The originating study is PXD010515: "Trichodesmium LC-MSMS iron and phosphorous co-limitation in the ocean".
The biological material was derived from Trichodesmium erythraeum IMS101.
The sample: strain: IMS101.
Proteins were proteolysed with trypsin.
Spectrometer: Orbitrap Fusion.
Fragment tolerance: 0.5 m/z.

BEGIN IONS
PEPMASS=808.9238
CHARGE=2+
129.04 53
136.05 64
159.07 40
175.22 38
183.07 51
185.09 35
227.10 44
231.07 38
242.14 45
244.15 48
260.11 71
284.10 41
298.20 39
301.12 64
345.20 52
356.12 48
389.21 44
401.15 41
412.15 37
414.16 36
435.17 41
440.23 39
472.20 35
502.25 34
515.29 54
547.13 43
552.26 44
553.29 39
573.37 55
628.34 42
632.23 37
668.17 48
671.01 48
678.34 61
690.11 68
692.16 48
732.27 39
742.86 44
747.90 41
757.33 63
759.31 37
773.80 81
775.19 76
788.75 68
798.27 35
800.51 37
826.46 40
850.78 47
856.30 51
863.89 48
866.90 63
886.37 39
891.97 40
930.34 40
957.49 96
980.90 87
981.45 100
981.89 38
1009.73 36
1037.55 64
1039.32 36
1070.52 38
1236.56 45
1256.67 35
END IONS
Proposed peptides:
1. SATTGEIAEELGLTPK (confidence 99%)
PTMs: none; Chemical formula: C69H117N17O27; Calculated monoisotopic mass: 1615.8305 Da; Bond coverage: 11 of 15; Source protein: RNA polymerase, sigma 28 subunit (Tery_4058, Q10XF4); Location: 186-201; Taxon: Trichodesmium erythraeum; Stretches of unproven order: S1-A2, G5-E6, G12-L13, P15-K16
Peak assignments: 957.49 = y9 | 260.11 = b3 | 757.33 = y7 | 515.29 = y5 | 129.04 = y1-H2O | 345.20 = y3 | 244.15 = y2 | 242.14 = b3-H2O | 547.13 = b6 | 628.34 = y6 | 159.07 = b2 | 886.37 = y8 | 1070.52 = y10 | 1256.67 = y12